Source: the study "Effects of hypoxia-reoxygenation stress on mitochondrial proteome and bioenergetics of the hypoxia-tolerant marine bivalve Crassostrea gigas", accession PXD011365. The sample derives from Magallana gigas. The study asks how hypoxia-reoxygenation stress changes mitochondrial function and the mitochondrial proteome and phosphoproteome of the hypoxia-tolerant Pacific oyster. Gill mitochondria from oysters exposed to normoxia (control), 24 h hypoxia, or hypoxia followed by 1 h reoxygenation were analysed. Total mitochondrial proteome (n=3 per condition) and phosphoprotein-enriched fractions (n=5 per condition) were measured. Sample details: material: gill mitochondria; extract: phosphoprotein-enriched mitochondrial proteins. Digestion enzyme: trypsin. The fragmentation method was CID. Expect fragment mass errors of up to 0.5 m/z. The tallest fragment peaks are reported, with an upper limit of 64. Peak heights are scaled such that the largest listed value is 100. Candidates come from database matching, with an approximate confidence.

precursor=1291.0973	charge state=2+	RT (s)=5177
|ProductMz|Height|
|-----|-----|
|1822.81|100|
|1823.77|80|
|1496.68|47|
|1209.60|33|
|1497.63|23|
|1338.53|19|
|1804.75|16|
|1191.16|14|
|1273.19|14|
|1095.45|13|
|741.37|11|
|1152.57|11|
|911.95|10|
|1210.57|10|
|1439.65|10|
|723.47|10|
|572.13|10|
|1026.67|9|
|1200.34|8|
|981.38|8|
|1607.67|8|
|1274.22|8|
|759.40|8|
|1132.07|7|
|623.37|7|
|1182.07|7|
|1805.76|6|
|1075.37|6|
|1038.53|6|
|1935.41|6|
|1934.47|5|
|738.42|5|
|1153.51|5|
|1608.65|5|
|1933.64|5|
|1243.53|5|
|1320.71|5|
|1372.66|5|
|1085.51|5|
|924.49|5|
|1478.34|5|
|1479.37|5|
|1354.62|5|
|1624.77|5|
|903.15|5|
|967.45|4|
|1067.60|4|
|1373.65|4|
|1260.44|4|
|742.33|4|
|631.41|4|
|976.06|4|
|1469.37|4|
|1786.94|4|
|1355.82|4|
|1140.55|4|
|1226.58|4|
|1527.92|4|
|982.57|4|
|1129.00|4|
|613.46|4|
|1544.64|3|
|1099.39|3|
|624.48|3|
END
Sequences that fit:
1) LSTIDTQPTQGTEGGGGGGEDELFSK (prob. 99%)
Formula: C107H169N29O45; Monoisotopic mass: 2580.1827 Da; Precursor error: -1.0 ppm; Intensity explained: 80%; Bonds covered: 17 of 25; Termini: one end was not made by the enzyme
Matched peaks: y5 (623.37), y6 (738.42), y8 (924.49), y9 (981.38), y10 (1038.53), y11 (1095.45), y12 (1152.57), y13 (1209.60), y14 (1338.53), y15 (1439.65), y16 (1496.68), y17 (1624.77), y19 (1822.81), y19²⁺ (911.95), y20²⁺ (976.06), y21²⁺ (1026.67), y23²⁺ (1140.55), y24²⁺ (1191.16), b6 (631.41), b7 (759.40), b10 (1085.51), b12 (1243.53), b13 (1372.66), y14-H2O (1320.71), y17-NH3 (1607.67), y19-H2O (1804.75), y24-H2O²⁺ (1182.07), b6-H2O (613.46), b7-H2O (741.37), b10-H2O (1067.60), b12-NH3 (1226.58), b13-H2O (1354.62), y5 iso1 (624.48), y9 iso1 (982.57), y12 iso1 (1153.51), y13 iso1 (1210.57), b13-H2O iso1 (1355.82), b13 iso1 (1373.65), y16 iso1 (1497.63), y17-NH3 iso1 (1608.65), y19 iso1 (1823.77)